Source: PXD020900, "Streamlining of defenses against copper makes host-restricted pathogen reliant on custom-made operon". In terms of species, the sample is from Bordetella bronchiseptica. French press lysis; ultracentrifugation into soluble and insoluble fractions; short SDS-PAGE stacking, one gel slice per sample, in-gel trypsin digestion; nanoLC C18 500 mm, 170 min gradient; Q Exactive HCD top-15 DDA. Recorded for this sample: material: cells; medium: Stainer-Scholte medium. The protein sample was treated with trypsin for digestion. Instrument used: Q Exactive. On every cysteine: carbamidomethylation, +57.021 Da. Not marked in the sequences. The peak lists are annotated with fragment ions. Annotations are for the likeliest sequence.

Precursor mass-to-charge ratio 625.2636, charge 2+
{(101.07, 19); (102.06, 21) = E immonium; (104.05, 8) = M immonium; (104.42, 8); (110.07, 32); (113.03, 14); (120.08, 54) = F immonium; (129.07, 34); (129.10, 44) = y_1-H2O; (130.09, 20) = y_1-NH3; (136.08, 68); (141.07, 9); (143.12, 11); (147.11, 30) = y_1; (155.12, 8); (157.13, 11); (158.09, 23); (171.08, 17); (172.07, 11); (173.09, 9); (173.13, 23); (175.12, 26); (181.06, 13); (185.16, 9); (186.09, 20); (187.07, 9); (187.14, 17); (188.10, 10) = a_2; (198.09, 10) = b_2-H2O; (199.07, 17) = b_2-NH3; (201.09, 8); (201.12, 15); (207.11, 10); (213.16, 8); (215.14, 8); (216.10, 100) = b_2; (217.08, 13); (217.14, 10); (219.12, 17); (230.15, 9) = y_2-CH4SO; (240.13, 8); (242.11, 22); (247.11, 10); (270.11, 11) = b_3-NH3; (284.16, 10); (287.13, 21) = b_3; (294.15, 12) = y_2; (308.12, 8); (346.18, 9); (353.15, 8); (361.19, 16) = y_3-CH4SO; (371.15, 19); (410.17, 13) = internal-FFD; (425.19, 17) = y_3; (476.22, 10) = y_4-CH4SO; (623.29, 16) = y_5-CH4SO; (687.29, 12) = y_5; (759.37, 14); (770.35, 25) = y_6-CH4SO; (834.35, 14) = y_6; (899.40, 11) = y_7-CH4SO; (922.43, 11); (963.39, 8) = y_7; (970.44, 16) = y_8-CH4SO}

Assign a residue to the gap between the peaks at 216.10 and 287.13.
Gap 71.03: alanine (A), residue mass 71.04.

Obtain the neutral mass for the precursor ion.
The neutral mass is 1248.513 Da, from (m/z − 1.00728) × 2.

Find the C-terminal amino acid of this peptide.
K, lysine.

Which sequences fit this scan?
1. TNAEFFDMM[Oxidation]K (high, 95%)

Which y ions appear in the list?
y1, y2, y3, y5, y6 and y7.

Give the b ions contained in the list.
b2 and b3.

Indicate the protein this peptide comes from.
Transcription termination factor Rho (rho, A0ABR4RBF0), residues 408 to 417.